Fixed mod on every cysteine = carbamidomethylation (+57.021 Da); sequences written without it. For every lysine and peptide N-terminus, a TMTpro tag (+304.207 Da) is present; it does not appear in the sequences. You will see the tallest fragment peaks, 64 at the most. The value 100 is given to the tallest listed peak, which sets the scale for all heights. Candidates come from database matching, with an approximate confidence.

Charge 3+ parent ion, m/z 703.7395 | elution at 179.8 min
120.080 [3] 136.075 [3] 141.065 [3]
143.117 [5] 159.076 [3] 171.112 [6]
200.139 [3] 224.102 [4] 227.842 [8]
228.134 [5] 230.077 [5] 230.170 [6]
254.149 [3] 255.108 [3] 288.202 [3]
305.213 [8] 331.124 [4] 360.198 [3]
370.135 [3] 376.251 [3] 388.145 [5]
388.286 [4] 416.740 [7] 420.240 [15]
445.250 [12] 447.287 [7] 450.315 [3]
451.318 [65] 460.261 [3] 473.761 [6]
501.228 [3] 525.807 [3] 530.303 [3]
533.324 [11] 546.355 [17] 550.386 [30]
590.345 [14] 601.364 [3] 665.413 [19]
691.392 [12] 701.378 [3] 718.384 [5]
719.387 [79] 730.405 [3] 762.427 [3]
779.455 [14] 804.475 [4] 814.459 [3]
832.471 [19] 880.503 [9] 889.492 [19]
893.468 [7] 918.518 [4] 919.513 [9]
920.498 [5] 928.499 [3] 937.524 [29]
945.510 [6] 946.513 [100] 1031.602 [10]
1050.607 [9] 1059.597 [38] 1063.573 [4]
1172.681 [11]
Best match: DLGEIGGIIGTNDVK
Certainty: high, 99%
Lower-ranked matches: none close
Calculated mass: 2108.1974 Da
Error: -0.4 ppm
Matched intensity: 81%
Bonds covered: 14 of 14
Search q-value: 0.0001
Protein: Kinesin heavy chain isoform 5C (KIF5C, O60282)
Species: Homo sapiens
Order not fixed by the main ion series: none
Fragment matches: 141.07 = internal GT-18, 143.12 = internal LG-28, 159.08 = internal GT, 171.11 = internal LG, 228.13 = internal IGG, 230.08 = internal ND, 305.21 = intact tag, 331.12 = internal TND, 388.15 = internal GTND, 420.24 = b(1), 451.32 = y(1), 460.26 = y(6)-18^2+, 525.81 = y(7)^2+, 533.32 = b(2), 550.39 = y(2), 590.35 = b(3), 665.41 = y(3), 691.39 = a(4), 701.38 = b(4)-18, 719.39 = b(4), 762.43 = y(4)-17, 779.46 = y(4), 804.48 = a(5), 814.46 = b(5)-18, 832.47 = b(5), 880.50 = y(5), 889.49 = b(6), 918.52 = a(7), 919.51 = y(6)-18, 920.50 = y(6)-17, 928.50 = b(7)-18, 937.52 = y(6), 946.51 = b(7), 1031.60 = a(8), 1050.61 = y(7), 1059.60 = b(8), 1172.68 = b(9)

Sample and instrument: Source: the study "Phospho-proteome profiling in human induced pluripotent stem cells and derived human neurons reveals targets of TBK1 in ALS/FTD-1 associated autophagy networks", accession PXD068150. The analysed material came from Homo sapiens. Conditions of this sample: method: TMTpro 18-plex, Orbitrap HCD MS2. Proteins were proteolysed with trypsin. Fragmentation = HCD.